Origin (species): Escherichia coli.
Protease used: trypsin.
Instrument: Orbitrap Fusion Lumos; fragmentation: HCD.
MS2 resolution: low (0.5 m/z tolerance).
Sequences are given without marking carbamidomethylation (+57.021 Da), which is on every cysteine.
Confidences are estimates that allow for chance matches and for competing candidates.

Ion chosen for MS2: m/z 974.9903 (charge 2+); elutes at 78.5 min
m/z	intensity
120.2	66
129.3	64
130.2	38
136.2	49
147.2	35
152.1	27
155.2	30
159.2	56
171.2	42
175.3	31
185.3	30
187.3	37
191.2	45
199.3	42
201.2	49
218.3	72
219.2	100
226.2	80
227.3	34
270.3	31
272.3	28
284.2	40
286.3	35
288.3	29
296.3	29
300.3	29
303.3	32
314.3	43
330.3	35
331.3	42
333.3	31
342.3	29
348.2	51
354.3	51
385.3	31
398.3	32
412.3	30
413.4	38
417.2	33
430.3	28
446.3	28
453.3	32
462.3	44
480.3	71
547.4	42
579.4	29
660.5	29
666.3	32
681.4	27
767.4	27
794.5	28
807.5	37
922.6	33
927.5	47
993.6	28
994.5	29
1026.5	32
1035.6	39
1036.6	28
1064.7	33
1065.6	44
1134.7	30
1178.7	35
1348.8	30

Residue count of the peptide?
The peptide has 17 residues.

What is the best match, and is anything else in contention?
  M[Oxidation]AENPQQVLDFLTDLAK (99%)

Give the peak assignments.
y_1-H2O+ 129.3, y_1+ 147.2, a_2+ 191.2, b_2-H2O+ or y_2-NH3+ 201.2, y_2+ 218.3, b_2+ 219.2, b_3-H2O+ 330.3, y_3+ 331.3, b_3+ 348.2, y_4+ 446.3, b_4+ 462.3, y_5+ 547.4, y_6+ 660.5, y_7+ 807.5, y_8+ 922.6, y_9+ 1035.6, y_9+ 13C 1036.6, y_10+ 1134.7